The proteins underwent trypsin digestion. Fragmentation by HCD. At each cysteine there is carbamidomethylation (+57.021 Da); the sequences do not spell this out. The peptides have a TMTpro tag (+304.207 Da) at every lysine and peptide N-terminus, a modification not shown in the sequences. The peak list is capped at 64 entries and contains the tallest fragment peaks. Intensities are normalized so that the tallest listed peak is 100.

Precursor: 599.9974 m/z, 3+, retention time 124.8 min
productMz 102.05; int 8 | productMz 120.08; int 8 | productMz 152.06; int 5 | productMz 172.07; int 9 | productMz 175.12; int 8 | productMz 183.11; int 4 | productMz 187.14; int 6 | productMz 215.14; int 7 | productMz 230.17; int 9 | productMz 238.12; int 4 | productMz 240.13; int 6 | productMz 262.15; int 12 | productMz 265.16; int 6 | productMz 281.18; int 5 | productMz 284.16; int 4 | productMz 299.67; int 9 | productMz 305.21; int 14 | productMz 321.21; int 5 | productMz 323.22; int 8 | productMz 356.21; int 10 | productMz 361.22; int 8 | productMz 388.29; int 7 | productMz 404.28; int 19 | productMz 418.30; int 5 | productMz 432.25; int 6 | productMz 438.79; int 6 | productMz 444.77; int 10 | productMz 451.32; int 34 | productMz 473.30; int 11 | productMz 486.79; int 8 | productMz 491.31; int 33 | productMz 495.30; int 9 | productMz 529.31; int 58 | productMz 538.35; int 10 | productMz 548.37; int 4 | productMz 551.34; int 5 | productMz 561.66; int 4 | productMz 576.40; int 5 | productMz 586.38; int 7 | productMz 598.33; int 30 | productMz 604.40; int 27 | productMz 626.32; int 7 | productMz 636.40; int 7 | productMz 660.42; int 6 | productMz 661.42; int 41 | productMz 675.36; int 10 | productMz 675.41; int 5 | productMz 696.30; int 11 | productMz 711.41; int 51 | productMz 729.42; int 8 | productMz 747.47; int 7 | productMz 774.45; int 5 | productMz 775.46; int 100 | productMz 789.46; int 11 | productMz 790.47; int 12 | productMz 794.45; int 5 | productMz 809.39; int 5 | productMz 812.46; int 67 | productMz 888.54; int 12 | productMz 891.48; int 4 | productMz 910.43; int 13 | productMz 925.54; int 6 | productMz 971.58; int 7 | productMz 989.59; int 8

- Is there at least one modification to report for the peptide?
  Yes, it carries phosphorylation on S9.

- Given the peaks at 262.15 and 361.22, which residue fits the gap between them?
  Spacing 99.07 -> valine (V), residue mass 99.07.

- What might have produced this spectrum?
  VSIGNITLS(+79.97)PAVSR
Est. probability: 99%
Other possibilities: -

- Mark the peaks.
  175.12 is y1, 262.15 is y2, 361.22 is y3, 432.25 is y4, 529.31 is y5, 265.16 is y5++, 696.30 is y6, 809.39 is y7, 910.43 is y8, 404.28 is b1, 491.31 is b2, 604.40 is b3, 661.42 is b4, 775.46 is b5, 888.54 is b6, 989.59 is b7, 598.33 is y6-H3PO4, 299.67 is y6-H3PO4++, 711.41 is y7-H3PO4, 356.21 is y7-H3PO4++, 812.46 is y8-H3PO4, 925.54 is y9-H3PO4, 473.30 is b2-H2O, 586.38 is b3-H2O, 971.58 is b7-H2O, 576.40 is a3, 747.47 is a5, 172.07 is int(GN), 187.14 is int(IT-CO), 215.14 is int(IT), 305.21 is cleaved tag

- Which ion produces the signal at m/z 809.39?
  The annotation at m/z 809.39 is y7, which stands for the last 7 residues (LSPAVSR), charge 1+.

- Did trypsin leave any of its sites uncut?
  No site was missed.

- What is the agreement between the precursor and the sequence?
  The calculated m/z comes out at 599.9980, for an error of -1.0 ppm.

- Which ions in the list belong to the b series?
  b1, b2, b3, b4, b5, b6 and b7.